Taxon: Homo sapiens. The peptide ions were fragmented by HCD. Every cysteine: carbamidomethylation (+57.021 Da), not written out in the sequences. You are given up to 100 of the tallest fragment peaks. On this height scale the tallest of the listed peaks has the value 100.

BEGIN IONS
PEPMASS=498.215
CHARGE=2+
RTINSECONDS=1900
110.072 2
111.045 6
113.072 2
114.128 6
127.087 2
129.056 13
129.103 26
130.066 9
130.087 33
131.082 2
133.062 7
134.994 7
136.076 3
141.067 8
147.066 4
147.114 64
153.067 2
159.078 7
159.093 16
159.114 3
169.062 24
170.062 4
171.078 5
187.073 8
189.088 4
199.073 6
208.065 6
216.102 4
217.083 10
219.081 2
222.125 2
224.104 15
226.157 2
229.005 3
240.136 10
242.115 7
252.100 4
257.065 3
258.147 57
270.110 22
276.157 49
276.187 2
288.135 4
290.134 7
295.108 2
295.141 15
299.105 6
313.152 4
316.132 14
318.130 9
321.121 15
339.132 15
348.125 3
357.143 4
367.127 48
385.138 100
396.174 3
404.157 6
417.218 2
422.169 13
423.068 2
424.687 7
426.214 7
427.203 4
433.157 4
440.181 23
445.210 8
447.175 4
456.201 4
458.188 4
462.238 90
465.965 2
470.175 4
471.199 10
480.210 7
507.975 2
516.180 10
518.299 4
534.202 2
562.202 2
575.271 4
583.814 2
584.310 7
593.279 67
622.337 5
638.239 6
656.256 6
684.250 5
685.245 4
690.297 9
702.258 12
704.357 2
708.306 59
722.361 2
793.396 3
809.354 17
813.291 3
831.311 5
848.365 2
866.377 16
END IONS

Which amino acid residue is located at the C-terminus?
K = lysine.

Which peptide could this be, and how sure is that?
EGTDMWEK
Confidence: 0.99

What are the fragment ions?
129.103 y1-H2O
130.087 y1-NH3
147.114 y1
159.078 a2
159.093 imm W
169.062 b2-H2O
187.073 b2
189.088 TD-CO internal
199.073 TD-H2O internal
217.083 TD internal
258.147 y2-H2O
270.110 b3-H2O
276.157 y2
288.135 y4-H2O²⁺
290.134 MW-CO internal
316.132 WE internal
318.130 MW internal
348.125 TDM internal
385.138 b4-H2O
396.174 y6-H2O²⁺
424.687 y7-H2O²⁺
433.157 DMW internal
445.210 y3-NH3
447.175 MWE internal
462.238 y3
516.180 b5-H2O
534.202 TDMW internal
562.202 DMWE internal
575.271 y4-H2O
593.279 y4
690.297 y5-H2O
702.258 b6-H2O
708.306 y5
809.354 y6
831.311 b7-H2O
848.365 y7-H2O
866.377 y7

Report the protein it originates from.
Breast cancer anti-estrogen resistance protein 3 (BCAR3, O75815), residues 725 to 732.

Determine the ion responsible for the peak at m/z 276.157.
What appears at m/z 276.157 is y2, namely the last 2 residues (EK), charge 1+.

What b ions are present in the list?
b2.

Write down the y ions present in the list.
y1, y2, y3, y4, y5, y6 and y7.